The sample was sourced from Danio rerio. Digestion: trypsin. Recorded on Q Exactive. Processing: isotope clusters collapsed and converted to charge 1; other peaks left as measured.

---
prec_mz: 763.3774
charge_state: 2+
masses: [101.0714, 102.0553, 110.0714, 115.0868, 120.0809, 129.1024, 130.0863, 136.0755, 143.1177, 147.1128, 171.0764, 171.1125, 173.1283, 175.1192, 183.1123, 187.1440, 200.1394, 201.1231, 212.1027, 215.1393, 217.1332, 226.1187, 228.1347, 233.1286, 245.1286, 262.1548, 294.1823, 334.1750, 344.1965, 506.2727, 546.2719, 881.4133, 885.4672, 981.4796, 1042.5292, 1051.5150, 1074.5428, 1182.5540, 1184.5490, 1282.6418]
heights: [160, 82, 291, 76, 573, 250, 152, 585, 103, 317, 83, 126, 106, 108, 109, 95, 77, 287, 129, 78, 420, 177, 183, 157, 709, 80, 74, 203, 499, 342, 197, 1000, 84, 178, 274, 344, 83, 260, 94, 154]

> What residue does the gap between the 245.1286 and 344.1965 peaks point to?
Here the gap is 99.0679, a match for valine (V) with its residue mass of 99.0684.

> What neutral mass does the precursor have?
By the relation M = (m/z − 1.00728) × 2, M is 1524.740 Da.

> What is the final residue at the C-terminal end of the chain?
Arginine (R)

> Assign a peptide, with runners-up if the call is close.
1) PFVMAVPYDAYPR | confident

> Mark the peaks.
175.1192 = y1; 506.2727 = y4; 881.4133 = y7; 1051.5150 = y9; 1182.5540 = y10; 245.1286 = b2; 344.1965 = b3; 546.2719 = b5; 217.1332 = a2; 143.1177 = internal AV-28; 171.1125 = internal AV; 120.0809 = imm. F; 136.0755 = imm. Y

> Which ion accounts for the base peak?
m/z 881.4133 is identified as y7, representing the last 7 residues (PYDAYPR), charge 1+.